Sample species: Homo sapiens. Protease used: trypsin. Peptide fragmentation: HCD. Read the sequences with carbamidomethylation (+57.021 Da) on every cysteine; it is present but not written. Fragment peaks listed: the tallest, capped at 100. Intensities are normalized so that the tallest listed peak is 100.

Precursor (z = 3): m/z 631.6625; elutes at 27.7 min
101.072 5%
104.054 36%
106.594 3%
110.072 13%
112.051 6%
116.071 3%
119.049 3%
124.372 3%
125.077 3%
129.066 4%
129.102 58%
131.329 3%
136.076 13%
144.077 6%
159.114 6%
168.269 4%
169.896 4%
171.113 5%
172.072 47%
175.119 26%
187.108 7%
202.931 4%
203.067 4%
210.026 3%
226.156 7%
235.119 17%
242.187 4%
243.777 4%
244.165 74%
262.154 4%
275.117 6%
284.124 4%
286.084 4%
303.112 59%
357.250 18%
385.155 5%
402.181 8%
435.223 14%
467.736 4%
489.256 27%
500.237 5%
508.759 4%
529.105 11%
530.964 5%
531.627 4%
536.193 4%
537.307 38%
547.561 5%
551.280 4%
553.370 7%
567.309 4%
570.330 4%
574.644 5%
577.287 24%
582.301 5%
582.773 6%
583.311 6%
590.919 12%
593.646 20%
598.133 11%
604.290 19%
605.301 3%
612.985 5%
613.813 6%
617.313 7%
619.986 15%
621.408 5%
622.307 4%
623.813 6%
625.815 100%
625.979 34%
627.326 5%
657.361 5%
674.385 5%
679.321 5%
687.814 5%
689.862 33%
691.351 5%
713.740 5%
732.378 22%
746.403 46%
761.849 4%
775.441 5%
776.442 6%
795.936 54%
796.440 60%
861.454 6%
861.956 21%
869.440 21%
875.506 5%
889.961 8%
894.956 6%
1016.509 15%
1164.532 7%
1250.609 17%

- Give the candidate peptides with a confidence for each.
  NGMVLKPHFHKDWQR
Confidence: 99%

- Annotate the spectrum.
  101.072 (immonium Q), 104.054 (immonium M), 110.072 (immonium H), 144.077 (a2), 172.072 (b2), 175.119 (y1), 226.156 (internal KP), 235.119 (internal PH), 242.187 (internal LK), 275.117 (a3), 286.084 (b3-NH3), 303.112 (b3), 385.155 (b4-NH3), 402.181 (b4), 435.223 (y6 2+), 489.256 (y3), 500.237 (y7-NH3 2+), 508.759 (y7 2+), 530.964 (y12 3+), 574.644 (y13 3+), 577.287 (y8 2+), 593.646 (y14 3+), 604.290 (y4), 625.815 (y9 2+), 625.979 (parent-NH3 3+), 689.862 (y10 2+), 732.378 (y5), 746.403 (y11 2+), 795.936 (y12 2+), 796.440 (y12 2+ M+1), 861.454 (y13 2+), 869.440 (y6), 889.961 (y14 2+), 1016.509 (y7), 1250.609 (y9)